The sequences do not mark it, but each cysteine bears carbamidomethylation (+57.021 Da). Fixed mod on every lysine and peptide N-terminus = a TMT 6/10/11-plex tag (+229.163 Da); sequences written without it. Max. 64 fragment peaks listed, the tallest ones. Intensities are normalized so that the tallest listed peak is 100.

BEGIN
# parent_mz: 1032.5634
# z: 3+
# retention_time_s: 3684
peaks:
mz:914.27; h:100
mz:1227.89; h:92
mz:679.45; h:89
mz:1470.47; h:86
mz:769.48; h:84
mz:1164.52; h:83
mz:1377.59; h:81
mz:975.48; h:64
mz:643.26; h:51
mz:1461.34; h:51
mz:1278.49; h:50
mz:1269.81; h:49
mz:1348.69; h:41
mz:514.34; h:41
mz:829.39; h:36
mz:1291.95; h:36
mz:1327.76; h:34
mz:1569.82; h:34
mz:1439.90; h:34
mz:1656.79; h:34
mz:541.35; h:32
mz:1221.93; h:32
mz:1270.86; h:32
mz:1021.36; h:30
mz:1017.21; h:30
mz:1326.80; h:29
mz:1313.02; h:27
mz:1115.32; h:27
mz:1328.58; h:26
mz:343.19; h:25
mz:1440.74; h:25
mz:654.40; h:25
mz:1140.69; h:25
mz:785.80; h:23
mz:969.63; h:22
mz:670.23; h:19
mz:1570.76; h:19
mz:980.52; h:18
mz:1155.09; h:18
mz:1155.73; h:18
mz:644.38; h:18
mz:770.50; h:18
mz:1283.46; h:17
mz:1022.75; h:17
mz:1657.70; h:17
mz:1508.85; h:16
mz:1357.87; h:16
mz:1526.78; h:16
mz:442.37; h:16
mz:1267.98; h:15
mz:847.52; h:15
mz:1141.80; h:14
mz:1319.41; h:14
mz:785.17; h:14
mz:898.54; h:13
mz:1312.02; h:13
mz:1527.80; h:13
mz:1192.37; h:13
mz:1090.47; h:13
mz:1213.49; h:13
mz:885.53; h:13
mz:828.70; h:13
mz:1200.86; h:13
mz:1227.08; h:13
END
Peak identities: b1 = 343.19; b2 = 442.37; y4 = 514.34; b3 = 541.35; y5 = 643.26; y5 iso1 = 644.38; b4 = 654.40; y9++ = 679.45; b5 = 769.48; b5 iso1 = 770.50; y11++ = 785.80; y12++ = 829.39; y13++ or y21+++ = 885.53; b6 = 898.54; y14++ = 914.27; y15-H2O++ = 969.63; b8 = 1140.69; b8 iso1 = 1141.80; y18-H2O++ = 1155.09; y18++ = 1164.52; y19++ = 1221.93; b18++ = 1227.08; b9 = 1269.81; b9 iso1 = 1270.86; y20++ = 1278.49; b19++ = 1291.95; b10 = 1326.80; y21++ = 1327.76; b20++ = 1348.69; y9 = 1357.87; y22++ = 1377.59; b11 = 1439.90; b11 iso1 = 1440.74; b22++ = 1461.34; b12-H2O = 1508.85; b12 = 1526.78; b12 iso1 = 1527.80; y11 = 1569.82; y11 iso1 = 1570.76; y12 = 1656.79; y12 iso1 = 1657.70
Interpretation: LVVLDEELEGISPDELKDELPER
Estimated confidence: 0.99
Mods: only the fixed ones; Molecular formula: C131[13C]8H229N29[15N]2O47; Calculated mass: 3094.6691 Da; Share of listed intensity explained: 70%; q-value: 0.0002; Source protein: Glia maturation factor beta (GMFB, P60983); Residues: 42-64; Precursor neutral mass: 3094.668 Da

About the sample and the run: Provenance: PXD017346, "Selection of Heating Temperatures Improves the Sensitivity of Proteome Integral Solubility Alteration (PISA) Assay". The sample was sourced from Homo sapiens. Sample conditions: material: cell line lysate. The digest was prepared with trypsin. Fragmentation: CID; instrument: Orbitrap Fusion. MS2 resolution: low (0.5 m/z tolerance).